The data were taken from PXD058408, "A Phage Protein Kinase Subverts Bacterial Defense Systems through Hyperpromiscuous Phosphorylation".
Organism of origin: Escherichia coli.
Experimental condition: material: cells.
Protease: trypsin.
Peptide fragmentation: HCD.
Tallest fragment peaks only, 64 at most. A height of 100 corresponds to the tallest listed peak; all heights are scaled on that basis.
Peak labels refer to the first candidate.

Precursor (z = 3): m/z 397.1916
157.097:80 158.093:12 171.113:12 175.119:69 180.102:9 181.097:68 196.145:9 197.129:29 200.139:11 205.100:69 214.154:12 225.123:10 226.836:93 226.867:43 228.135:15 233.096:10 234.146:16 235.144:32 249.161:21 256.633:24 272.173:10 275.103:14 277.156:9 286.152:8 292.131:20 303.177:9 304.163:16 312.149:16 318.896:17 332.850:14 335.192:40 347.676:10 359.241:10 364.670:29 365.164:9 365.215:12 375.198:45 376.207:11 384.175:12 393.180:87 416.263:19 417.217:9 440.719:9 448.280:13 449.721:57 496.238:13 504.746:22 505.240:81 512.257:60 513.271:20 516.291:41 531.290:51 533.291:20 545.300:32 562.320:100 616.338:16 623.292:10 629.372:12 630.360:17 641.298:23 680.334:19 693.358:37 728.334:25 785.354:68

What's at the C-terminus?
R, arginine.

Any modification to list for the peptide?
No.

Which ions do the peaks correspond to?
[(175.119, "y1"), (304.163, "y2"), (375.198, "y3"), (512.257, "y4"), (256.633, "y4(2+)"), (641.298, "y5"), (728.334, "y6"), (364.670, "y6(2+)"), (785.354, "y7"), (393.180, "y7(2+)"), (449.721, "y8(2+)"), (292.131, "b2"), (158.093, "y1-17"), (286.152, "y2-18"), (623.292, "y5-18"), (312.149, "y5-18(2+)"), (384.175, "y7-18(2+)"), (440.719, "y8-18(2+)"), (504.746, "y9-18(2+)"), (505.240, "y9-17(2+)"), (275.103, "b2-17")]

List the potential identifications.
{"YQLGSEHAER": "99%"}
Apparently also in the isolation window: TMNITSK (2+), giving b2 233.096, y2 234.146, y3 335.192, y4 448.280, y5 562.320, y6 693.358